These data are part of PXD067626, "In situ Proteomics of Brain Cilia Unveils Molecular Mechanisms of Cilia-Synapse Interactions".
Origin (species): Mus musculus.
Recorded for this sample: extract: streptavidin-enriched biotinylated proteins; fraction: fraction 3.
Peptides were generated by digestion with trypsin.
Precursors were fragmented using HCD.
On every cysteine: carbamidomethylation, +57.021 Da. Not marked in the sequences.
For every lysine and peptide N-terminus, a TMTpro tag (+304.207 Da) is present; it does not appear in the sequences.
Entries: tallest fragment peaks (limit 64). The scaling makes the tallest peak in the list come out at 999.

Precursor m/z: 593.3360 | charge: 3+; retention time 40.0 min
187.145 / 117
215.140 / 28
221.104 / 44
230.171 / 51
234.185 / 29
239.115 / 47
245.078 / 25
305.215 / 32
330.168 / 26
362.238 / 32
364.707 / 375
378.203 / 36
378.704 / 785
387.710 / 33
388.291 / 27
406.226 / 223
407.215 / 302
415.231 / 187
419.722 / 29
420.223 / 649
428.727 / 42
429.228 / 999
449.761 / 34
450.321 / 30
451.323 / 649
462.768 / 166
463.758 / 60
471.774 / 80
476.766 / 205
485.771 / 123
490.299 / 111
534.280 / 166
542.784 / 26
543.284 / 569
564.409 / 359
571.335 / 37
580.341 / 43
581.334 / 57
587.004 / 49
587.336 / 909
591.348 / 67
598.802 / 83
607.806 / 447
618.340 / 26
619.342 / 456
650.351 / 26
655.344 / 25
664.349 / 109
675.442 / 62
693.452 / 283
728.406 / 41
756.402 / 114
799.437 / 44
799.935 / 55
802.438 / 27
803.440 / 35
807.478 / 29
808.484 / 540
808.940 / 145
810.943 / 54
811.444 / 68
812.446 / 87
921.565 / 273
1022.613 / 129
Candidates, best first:
* GQEHTIDELK - 99%
Calculated mass: 1776.9867 Da; Precursor error: -0.3 ppm; Explained intensity: 78%; Backbone bonds with an ion: 9 of 9; Protein: Microtubule-associated protein 2 (Map2, P20357); Taxon: Mus musculus
Marked peaks: 187.145 (int(TI-CO)) | 215.140 (int(TI)) | 221.104 (int(HT-H2O)) | 239.115 (int(HT)) | 245.078 (int(DE)) | 305.215 (tag ion) | 330.168 (int(TID)) | 362.238 (b1) | 378.704 (b4++) | 420.223 (b5-H2O++) | 429.228 (b5++) | 451.323 (y1) | 476.766 (b6-H2O++) | 485.771 (b6++) | 490.299 (b2) | 534.280 (b7-H2O++) | 543.284 (b7++) | 564.409 (y2) | 571.335 (y7-H2O++) | 580.341 (y7++) | 587.336 (precursor-H2O+++) | 591.348 (a3) | 598.802 (b8-H2O++) | 607.806 (b8++) | 619.342 (b3) | 655.344 (b9-H2O++) | 664.349 (b9++) | 675.442 (y3-H2O) | 693.452 (y3) | 728.406 (a4) | 756.402 (b4) | 808.484 (y4) | 921.565 (y5) | 1022.613 (y6)